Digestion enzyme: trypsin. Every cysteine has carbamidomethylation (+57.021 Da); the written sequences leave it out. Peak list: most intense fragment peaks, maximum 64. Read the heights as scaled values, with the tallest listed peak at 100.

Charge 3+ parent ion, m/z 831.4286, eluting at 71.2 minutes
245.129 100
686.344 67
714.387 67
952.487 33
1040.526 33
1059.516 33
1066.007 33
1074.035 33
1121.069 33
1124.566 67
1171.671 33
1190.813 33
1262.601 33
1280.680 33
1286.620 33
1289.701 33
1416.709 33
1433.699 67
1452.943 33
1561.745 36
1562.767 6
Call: MLTPFELVQFDIETAEPLRDK, high
Mods: none
Chemical formula: C113H178N26O35S
Monoisotopic mass: 2491.2669 Da
Mass error: -1.2 ppm
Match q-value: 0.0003
Residues the ladder does not order: M1-L2, P4-V8, D11-K21
Peak identities: 245.129 is b2, 1040.526 is y9-H2O, 1059.516 is b9, 1074.035 is y18 2+, 1124.566 is y19 2+, 1286.620 is y11, 1416.709 is b12-H2O, 1433.699 is y12, 1561.745 is y13, 1562.767 is y13 isotope